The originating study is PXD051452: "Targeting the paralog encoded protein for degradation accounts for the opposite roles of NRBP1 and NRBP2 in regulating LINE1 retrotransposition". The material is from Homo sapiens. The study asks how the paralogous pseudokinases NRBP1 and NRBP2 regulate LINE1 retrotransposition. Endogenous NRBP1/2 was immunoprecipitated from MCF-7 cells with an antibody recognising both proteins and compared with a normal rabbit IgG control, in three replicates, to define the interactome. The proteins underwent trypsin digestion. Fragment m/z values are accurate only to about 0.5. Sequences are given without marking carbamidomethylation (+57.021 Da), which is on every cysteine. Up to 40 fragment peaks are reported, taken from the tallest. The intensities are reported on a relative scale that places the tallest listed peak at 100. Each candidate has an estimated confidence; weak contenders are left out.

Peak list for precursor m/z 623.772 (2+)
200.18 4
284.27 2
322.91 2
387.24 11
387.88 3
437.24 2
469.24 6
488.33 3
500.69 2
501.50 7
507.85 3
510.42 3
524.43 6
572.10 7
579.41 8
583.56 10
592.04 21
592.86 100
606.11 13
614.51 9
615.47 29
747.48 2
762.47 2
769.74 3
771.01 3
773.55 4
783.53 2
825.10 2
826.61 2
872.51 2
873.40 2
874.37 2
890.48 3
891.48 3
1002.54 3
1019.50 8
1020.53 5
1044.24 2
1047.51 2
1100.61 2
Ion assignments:
y8	1019.50
y8+i	1020.53
a2	200.18
y8(2+)	510.42
y7	890.48
y8-NH3	1002.54
b9	1100.61
y2	284.27
y6	762.47
b6	747.48
y7-H2O	872.51
Peptide: NIEQM(+15.99)DTDHK [99%]
PTMs: oxidation on M5
Elemental formula: C49H79N15O21S
Protein: Thyroid receptor-interacting protein 11 (TRIP11, Q15643)
Protein positions: 781-790
Species: Homo sapiens
Measured neutral mass: 1245.529 Da